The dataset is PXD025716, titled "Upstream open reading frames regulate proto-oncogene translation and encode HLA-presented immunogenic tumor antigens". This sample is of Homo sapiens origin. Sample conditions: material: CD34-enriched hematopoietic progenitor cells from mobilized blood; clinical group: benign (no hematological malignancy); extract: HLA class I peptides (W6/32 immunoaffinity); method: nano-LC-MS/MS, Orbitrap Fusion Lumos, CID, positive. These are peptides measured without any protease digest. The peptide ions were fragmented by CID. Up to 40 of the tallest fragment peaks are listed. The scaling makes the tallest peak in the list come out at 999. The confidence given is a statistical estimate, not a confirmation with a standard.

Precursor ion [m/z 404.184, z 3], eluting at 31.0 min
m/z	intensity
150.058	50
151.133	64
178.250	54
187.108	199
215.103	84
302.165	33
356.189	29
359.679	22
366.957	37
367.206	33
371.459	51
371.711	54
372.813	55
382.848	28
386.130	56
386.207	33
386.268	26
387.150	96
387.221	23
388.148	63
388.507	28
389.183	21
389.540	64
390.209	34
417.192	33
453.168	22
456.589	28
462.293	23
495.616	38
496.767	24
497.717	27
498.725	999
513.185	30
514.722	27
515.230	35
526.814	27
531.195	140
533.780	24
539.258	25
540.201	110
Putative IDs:
- DVYDDGKHVY [99%]
PTMs: none
Chemical formula: C54H75N13O19
Matched intensity: 50%
Protein: Ribosomal protein S6 kinase alpha-1 (RPS6KA1, Q15418)
Residues: 477-486
Taxon: Homo sapiens
Observed mass: 1209.530 Da
Order not fixed by the main ion series: D1-V2, G6-V9
Peak assignments:
150.058	50	unknown
151.133	64	unknown
178.250	54	unknown
187.108	199	a2
215.103	84	b2
302.165	33	y5 2+
356.189	29	unknown
359.679	22	y6 2+
366.957	37	unknown
367.206	33	unknown
371.459	51	unknown
371.711	54	unknown
372.813	55	unknown
382.848	28	unknown
386.130	56	unknown
386.207	33	unknown
386.268	26	unknown
387.150	96	unknown
387.221	23	unknown
388.148	63	unknown
388.507	28	unknown
389.183	21	unknown
389.540	64	unknown
390.209	34	unknown
417.192	33	y7 2+
453.168	22	unknown
456.589	28	unknown
462.293	23	unknown
495.616	38	unknown
496.767	24	unknown
497.717	27	unknown
498.725	999	y8 2+
513.185	30	unknown
514.722	27	unknown
515.230	35	b9 2+
526.814	27	unknown
531.195	140	unknown
533.780	24	unknown
539.258	25	y9-H2O 2+
540.201	110	unknown